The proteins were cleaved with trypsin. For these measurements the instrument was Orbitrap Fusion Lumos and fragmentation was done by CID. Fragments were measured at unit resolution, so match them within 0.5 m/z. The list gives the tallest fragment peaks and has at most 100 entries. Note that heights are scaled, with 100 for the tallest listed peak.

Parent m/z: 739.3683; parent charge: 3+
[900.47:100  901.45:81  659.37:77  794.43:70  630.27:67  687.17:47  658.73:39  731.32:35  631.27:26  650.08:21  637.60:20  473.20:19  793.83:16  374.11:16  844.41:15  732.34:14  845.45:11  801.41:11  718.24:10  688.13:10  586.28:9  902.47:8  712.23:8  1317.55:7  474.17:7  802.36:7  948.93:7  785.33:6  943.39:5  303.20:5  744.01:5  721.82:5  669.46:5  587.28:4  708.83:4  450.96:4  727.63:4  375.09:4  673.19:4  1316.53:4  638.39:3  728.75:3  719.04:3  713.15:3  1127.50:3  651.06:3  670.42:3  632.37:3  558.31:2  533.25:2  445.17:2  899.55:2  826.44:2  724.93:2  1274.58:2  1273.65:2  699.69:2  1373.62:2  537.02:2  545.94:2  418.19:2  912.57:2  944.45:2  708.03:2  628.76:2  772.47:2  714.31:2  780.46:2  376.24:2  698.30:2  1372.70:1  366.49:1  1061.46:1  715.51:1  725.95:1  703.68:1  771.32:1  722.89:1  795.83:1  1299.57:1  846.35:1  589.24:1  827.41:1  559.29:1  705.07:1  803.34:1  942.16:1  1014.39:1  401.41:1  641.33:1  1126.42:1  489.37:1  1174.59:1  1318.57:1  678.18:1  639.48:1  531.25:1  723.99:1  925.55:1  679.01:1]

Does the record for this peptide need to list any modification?
Yes, report a TMT 6/10/11-plex tag on the N-terminus and oxidation on M9.

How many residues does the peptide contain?
Its length is 17 residues.

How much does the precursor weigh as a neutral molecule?
Neutral mass = 3 × (m/z − 1.00728) = 2215.083 Da.

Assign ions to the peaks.
303.20 y2, 418.19 y3, 533.25 y4, 545.94 y9^2+, 630.27 y5, 631.27 y5 iso1, 637.60 b9^2+, 650.08 y11-H2O^2+, 658.73 y11^2+, 687.17 b10^2+, 731.32 y6, 732.34 y6 iso1, 793.83 b12^2+, 801.41 b5, 802.36 b5 iso1, 826.44 y7-H2O, 827.41 y7-H2O iso1, 844.41 y7, 900.47 b6, 943.39 y8, 944.45 y8 iso1, 1273.65 b9, 1274.58 b9 iso1, 1316.53 y11, 1372.70 b10

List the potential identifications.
{"(tmt)-FFGGYVPEM(ox)VLTPDDQR": "very high"}